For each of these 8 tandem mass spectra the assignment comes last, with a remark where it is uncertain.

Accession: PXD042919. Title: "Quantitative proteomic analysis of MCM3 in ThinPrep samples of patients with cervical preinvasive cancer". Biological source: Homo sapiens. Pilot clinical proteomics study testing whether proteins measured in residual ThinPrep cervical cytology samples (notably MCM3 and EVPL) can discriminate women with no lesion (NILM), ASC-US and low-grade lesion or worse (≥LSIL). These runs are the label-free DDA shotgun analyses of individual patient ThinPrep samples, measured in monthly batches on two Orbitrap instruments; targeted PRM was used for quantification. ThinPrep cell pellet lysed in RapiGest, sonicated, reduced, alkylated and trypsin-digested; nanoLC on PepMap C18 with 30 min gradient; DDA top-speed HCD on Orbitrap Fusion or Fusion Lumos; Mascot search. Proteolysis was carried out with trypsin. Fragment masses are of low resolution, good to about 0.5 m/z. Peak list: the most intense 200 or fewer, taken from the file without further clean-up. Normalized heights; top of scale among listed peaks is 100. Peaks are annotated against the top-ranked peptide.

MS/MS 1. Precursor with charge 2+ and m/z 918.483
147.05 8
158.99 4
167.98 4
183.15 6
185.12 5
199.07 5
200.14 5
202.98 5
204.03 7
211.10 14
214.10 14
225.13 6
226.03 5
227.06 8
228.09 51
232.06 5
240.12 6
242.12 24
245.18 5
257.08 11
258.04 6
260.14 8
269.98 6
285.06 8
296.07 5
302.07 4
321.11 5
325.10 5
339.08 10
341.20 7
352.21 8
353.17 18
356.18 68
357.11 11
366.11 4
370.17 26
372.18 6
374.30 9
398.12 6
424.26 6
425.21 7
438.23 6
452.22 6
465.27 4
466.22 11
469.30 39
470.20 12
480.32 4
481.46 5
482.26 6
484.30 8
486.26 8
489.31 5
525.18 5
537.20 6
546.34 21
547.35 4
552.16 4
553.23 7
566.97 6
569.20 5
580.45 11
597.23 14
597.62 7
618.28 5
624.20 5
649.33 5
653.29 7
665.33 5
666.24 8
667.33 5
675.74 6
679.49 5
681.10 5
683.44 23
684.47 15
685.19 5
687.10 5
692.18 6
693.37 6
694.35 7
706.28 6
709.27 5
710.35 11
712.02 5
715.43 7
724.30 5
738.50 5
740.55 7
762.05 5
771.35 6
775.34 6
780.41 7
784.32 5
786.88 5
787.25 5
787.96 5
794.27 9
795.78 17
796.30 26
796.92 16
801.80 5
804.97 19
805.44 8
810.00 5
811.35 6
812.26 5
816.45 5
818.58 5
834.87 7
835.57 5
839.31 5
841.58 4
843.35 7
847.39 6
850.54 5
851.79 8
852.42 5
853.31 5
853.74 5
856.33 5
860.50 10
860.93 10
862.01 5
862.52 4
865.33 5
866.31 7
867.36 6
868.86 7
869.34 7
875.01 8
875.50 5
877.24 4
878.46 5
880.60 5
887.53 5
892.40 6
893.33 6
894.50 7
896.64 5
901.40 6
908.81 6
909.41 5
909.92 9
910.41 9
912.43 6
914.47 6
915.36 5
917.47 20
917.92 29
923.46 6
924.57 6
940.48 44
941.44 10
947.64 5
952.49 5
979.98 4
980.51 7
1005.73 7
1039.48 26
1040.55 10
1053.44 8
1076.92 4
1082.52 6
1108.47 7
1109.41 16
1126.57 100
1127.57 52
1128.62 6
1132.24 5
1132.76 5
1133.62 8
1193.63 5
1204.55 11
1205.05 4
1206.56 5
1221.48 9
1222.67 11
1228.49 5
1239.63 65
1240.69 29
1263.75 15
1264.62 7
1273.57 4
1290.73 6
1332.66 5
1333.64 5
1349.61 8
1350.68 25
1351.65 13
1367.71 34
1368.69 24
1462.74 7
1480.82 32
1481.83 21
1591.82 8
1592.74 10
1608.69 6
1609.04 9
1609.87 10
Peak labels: nothing assigned
ID: unknown
Neutral mass: 1834.951 Da

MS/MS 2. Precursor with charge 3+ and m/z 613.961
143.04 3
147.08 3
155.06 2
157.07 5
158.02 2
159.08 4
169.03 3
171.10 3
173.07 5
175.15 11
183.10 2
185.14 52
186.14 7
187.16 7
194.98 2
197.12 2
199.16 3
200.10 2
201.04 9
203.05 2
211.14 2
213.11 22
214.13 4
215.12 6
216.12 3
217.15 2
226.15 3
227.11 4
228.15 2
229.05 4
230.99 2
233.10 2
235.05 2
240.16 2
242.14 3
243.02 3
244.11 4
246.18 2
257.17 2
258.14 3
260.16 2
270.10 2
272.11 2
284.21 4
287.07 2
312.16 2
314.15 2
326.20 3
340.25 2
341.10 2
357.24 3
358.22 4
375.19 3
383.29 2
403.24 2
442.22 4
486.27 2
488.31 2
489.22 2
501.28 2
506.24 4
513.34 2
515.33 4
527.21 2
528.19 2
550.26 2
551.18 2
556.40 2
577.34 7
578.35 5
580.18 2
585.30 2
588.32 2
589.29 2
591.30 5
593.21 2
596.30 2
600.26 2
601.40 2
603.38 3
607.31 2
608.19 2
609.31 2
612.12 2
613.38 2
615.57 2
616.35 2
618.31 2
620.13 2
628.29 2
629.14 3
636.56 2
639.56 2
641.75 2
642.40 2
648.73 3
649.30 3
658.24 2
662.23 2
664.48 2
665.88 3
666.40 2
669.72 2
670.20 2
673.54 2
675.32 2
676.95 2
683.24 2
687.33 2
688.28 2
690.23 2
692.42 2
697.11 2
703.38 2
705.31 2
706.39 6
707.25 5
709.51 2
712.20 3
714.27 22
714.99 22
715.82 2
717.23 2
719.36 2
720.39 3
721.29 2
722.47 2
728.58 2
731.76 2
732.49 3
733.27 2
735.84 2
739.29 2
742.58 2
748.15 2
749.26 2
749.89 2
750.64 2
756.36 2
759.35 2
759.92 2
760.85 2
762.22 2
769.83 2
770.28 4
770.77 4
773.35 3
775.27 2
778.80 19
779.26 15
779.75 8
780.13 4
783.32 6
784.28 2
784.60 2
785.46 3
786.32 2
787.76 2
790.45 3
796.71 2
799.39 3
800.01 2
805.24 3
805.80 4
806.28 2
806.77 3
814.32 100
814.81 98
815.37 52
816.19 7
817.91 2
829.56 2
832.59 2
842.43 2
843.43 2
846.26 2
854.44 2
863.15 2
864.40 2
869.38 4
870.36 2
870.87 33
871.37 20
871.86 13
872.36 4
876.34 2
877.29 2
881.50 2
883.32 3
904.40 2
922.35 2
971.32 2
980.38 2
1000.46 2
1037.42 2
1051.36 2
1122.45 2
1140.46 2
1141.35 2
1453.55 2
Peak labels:
y1 +R 175.15
y3 +AE 375.19
y5 +AM 577.34
y6 +E(+14.02) 720.39
y7 +Y 883.32
y9 +EQ 1140.46
y11 2+ +MR 714.27
y12 2+ +E 778.80
y13 2+ +A 814.32
y14 2+ +L 870.87
b2 +VL 213.11
b3 +A 284.21
a2 185.14
y9 13C 1141.35
ID: VLAEMREQYE(+14.02)AMAER
Probability correct: 45%
Other candidates: VLAEMRE(+14.02)QYEAMAER [35%]
Neutral mass: 1838.861 Da

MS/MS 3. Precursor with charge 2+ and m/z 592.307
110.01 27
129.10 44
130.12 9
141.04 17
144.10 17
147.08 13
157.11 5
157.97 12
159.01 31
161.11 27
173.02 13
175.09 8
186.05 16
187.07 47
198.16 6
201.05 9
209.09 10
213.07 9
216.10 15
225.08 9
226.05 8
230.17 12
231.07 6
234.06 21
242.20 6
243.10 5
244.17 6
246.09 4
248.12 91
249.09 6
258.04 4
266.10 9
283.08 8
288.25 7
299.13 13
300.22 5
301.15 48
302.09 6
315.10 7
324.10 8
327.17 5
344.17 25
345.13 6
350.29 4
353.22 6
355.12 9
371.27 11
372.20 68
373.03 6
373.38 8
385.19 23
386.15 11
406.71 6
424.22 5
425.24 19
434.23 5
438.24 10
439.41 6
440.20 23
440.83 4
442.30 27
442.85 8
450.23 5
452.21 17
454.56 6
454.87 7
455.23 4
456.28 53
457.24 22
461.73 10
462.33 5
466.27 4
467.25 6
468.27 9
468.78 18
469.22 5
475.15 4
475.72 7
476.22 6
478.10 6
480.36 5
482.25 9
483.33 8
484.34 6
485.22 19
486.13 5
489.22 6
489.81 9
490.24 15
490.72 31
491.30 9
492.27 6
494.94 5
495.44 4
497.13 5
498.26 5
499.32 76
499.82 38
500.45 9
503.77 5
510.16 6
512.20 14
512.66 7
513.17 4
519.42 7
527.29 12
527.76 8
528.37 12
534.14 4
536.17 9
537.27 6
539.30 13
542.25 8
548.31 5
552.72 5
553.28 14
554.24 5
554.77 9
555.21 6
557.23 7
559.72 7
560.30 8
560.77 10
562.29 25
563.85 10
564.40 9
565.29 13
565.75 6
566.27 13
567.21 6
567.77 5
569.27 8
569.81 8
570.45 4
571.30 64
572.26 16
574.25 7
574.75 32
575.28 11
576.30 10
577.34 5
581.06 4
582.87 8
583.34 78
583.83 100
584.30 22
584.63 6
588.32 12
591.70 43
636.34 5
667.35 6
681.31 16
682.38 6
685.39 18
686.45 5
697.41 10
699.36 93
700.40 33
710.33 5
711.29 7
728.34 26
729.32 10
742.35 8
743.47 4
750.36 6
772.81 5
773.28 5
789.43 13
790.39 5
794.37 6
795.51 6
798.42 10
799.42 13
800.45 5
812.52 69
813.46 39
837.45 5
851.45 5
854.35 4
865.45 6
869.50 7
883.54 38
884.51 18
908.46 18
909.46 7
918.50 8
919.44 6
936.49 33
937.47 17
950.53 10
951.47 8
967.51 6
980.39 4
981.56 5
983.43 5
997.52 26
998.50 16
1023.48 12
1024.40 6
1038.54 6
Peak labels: nothing assigned
ID: no confident match
Neutral mass: 1182.599 Da

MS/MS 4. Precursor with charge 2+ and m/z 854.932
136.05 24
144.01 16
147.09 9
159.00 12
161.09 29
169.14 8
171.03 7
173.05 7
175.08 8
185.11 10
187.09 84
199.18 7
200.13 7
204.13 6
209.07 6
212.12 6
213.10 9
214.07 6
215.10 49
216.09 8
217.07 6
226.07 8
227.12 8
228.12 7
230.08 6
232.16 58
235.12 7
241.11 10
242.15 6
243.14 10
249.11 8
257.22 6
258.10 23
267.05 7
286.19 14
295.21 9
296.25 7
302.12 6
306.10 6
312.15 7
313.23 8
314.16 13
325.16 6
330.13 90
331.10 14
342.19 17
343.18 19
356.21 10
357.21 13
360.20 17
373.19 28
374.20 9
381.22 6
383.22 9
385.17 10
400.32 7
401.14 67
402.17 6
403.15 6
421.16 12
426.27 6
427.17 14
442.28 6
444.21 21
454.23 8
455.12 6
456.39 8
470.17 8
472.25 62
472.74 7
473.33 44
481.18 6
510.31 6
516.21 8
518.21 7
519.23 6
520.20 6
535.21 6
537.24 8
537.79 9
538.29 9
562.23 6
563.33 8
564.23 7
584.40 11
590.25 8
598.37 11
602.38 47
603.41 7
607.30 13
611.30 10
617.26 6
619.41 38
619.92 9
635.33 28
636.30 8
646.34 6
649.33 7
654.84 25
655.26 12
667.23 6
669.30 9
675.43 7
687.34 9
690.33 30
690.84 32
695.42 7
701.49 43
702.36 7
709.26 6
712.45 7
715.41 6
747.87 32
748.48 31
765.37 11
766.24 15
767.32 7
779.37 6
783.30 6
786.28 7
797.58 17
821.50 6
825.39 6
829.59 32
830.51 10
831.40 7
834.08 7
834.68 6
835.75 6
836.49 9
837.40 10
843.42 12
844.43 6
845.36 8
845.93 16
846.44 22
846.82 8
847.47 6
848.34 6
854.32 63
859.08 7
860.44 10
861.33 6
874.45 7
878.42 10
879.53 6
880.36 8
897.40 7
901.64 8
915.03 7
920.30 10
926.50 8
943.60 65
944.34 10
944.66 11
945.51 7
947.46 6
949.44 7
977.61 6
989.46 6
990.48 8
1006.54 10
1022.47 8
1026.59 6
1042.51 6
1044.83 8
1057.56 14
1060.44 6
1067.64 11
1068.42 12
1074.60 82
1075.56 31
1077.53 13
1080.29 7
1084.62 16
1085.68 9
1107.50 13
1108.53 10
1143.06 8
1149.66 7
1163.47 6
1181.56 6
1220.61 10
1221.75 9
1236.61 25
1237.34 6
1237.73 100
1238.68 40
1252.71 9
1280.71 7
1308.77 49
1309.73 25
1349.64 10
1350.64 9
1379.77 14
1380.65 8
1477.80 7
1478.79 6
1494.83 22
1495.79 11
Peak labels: nothing assigned
ID: unidentified
Neutral mass: 1707.849 Da

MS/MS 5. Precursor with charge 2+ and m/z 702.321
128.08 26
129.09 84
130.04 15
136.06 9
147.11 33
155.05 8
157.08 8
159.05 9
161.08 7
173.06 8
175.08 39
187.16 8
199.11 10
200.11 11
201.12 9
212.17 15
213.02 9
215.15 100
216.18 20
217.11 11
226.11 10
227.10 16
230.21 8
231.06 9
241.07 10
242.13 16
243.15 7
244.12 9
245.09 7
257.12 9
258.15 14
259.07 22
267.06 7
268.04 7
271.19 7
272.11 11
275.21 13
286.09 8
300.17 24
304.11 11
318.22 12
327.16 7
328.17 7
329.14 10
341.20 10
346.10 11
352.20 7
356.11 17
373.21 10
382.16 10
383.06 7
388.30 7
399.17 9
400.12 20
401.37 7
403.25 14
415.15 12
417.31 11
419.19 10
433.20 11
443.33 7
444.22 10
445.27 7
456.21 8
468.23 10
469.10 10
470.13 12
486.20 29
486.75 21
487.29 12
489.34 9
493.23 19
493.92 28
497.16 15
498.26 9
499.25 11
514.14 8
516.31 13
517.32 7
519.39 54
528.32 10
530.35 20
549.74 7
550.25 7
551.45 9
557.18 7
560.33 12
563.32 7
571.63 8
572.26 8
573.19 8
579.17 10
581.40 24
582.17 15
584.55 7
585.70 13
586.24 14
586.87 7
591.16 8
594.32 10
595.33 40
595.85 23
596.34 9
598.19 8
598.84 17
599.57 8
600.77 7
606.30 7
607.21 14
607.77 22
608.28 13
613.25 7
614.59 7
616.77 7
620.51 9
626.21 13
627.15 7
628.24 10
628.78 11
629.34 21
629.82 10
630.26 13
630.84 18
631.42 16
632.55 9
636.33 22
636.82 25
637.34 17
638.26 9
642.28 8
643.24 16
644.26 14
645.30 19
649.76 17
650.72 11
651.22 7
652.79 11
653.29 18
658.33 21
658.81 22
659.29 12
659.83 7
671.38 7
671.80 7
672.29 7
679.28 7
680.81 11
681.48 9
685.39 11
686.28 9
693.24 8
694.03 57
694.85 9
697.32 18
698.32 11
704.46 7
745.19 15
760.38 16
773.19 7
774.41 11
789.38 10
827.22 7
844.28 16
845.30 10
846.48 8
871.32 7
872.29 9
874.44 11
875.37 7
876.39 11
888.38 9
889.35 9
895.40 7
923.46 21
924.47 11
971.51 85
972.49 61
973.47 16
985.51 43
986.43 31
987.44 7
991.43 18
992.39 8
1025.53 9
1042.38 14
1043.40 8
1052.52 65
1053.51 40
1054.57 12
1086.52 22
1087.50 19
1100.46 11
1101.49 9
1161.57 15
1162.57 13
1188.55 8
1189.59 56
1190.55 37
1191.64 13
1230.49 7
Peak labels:
y2 +ER 304.11
y3 +V 403.25
y4 +I 516.31
y5 +D 631.42
y6 +E 760.38
y7 +N 874.44
y8 +P 971.51
y9 +D 1086.52
b3 +SSE(+14.02) 318.22
b4 +D 433.20
b5 +P 530.35
b7 +NE 773.19
b8 +D 888.38
b10 +IV 1100.46
y2-H2O 286.09
y5-H2O 613.25
b3-H2O 300.17
b4-H2O 415.15
b6-H2O 626.21
b8-NH3 871.32
a2 147.11
b2-H2O or y1-H2O 157.08
y1 or b2 175.08
y7 13C 875.37
y8 13C 972.49
y9 13C 1087.50
b10 13C 1101.49
ID: SSE(+14.02)DPNEDIVER
Probability correct: 80%
Neutral mass: 1402.627 Da

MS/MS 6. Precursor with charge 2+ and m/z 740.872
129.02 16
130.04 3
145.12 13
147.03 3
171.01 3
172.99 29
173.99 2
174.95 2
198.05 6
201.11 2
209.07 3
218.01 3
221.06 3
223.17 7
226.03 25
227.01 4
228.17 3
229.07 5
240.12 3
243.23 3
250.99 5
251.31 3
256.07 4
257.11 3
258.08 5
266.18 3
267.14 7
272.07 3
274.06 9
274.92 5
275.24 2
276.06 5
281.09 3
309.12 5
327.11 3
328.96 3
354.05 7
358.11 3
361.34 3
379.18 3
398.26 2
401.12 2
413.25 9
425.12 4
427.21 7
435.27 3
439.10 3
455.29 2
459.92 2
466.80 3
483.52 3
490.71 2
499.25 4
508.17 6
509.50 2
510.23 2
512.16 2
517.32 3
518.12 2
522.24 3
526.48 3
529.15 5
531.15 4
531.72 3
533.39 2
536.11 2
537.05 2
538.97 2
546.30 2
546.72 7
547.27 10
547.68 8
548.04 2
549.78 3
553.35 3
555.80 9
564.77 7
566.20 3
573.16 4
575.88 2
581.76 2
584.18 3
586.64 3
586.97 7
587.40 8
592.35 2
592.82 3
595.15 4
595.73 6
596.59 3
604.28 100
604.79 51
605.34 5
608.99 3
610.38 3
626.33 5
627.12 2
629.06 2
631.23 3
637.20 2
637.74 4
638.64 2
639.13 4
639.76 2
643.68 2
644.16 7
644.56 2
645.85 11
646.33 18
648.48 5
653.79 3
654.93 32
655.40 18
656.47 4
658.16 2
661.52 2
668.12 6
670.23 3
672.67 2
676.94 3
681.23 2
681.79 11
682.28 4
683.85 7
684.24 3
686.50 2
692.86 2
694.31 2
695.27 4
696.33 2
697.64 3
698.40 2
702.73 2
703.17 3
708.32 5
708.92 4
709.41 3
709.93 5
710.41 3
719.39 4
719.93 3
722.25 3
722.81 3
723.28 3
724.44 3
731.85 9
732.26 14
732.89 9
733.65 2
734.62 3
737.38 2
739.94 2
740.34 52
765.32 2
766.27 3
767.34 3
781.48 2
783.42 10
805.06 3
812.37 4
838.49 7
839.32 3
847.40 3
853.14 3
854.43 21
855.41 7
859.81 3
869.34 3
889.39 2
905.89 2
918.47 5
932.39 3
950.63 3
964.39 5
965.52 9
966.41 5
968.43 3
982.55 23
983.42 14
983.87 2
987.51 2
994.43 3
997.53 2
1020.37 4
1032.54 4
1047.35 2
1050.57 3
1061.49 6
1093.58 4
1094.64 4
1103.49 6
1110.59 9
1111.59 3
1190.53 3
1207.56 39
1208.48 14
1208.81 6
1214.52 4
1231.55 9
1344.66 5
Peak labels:
y1 +K 147.03
y3 +HE 413.25
y5 +E(+14.02)V 655.40
y6 +Q 783.42
y7 +A 854.43
y8 +Q 982.55
y9 +Q 1110.59
y9 2+ 555.80
y10 +P 1207.56
y10 2+ 604.28
y11 2+ +T 654.93
b2 +TA 172.99
b3 +T 274.06
b5 +PQ 499.25
y1-H2O 129.02
y8-NH3 965.52
y11-H2O 2+ 645.85
b10-H2O 1050.57
a2 145.12
p-H2O 2+ 731.85
y5 13C 656.47
y7 13C 855.41
y8-NH3 13C 966.41
y8 13C 983.42
y9 13C 1111.59
y10 13C 1208.48
ID: TATPQQAQE(+14.02)VHEK
Probability correct: 85%
Explained intensity: 36%
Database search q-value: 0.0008
Neutral mass: 1479.729 Da

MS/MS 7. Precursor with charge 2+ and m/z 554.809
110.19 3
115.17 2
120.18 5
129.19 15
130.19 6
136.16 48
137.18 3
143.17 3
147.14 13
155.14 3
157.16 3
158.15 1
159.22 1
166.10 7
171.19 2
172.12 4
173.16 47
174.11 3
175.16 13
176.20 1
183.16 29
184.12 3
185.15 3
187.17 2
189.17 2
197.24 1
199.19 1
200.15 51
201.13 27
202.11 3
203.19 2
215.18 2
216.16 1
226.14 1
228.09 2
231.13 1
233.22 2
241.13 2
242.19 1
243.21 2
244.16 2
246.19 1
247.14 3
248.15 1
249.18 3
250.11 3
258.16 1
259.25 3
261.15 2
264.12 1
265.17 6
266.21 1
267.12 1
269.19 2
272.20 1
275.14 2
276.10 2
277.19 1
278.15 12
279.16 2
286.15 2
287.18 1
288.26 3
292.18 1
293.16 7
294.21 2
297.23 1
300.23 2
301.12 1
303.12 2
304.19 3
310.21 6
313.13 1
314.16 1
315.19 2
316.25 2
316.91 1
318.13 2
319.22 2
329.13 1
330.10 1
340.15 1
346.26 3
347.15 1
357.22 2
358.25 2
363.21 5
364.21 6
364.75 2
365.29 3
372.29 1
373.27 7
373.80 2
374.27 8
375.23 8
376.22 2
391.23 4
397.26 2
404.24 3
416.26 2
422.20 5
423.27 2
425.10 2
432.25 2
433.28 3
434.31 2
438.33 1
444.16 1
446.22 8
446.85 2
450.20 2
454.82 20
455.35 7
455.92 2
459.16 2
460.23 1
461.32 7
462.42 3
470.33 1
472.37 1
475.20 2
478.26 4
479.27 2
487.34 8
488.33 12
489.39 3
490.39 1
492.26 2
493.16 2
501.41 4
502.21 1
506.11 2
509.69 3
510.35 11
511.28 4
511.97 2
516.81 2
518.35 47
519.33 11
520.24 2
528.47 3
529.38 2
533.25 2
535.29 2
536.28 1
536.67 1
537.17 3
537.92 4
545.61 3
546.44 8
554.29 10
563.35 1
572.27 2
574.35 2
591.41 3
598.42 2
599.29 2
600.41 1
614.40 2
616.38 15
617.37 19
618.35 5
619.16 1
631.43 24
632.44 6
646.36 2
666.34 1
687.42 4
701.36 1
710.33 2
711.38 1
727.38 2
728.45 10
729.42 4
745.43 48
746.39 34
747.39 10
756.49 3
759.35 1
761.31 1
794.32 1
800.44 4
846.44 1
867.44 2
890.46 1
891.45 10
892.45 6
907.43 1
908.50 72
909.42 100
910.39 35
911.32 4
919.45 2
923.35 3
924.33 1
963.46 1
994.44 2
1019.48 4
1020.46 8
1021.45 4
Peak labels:
y1 +R 175.16
y3 +SK(+14.02) 404.24
y4 +G 461.32
y5 +G 518.35
y6 +L 631.43
y7 +N 745.43
y8 +Y 908.50
y8 2+ 454.82
b2 +SL 201.13
b3 +Y 364.21
b4 +N 478.26
b5 +L 591.41
y1-H2O 157.16
y7-NH3 728.45
y8-NH3 891.45
b2-H2O 183.16
b3-H2O 346.26
b5-NH3 574.35
b7-H2O 687.42
a2 173.16
immonium Y 136.16
y4 13C 462.42
b4 13C 479.27
y5 13C 519.33
y6 13C 632.44
y7-NH3 13C 729.42
y8-NH3 13C 892.45
ID: SLYNLGGSK(+14.02)R
Probability correct: 75%
Neutral mass: 1107.603 Da

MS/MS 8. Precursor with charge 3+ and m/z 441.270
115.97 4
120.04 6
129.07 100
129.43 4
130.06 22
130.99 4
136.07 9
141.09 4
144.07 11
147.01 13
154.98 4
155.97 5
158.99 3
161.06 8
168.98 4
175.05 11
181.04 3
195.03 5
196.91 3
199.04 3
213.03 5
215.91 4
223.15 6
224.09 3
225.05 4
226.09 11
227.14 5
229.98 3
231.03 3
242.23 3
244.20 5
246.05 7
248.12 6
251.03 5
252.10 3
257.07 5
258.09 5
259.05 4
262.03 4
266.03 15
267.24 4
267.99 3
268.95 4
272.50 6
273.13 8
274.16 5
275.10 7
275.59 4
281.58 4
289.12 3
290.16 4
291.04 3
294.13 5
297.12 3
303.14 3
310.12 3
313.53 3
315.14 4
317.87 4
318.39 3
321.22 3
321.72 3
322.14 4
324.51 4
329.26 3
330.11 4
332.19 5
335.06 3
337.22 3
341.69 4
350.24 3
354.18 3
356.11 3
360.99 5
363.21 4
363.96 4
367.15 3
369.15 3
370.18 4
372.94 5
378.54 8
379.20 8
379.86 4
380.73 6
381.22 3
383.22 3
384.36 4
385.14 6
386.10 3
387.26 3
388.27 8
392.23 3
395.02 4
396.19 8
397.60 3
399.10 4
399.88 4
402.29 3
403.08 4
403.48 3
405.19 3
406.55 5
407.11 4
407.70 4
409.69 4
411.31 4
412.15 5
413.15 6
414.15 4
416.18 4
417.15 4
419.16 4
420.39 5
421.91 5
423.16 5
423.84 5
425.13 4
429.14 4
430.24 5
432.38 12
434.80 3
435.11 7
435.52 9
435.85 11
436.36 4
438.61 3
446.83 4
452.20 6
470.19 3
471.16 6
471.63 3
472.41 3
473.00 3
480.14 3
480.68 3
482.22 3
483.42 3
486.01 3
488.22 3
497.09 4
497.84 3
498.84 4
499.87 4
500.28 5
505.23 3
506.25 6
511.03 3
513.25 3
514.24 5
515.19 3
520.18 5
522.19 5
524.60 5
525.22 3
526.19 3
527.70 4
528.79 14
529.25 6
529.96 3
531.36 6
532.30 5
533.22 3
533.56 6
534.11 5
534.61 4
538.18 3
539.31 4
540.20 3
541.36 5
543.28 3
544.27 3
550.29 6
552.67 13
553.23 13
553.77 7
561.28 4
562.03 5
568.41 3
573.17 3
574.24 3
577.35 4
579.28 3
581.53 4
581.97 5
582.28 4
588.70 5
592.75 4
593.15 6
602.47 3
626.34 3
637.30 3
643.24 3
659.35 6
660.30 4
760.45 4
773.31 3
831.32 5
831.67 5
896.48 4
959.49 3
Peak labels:
y1 +K 147.01
y5 659.35
y9 2+ 528.79
b2 +HK 266.03
b7 2+ 396.19
y1-H2O 129.07
b5-NH3 2+ or b5-H2O 2+ 273.13
p-H2O 3+ 435.52
ID: HKPKATKE(+14.02)QLK
Probability correct: 60%
Neutral mass: 1320.788 Da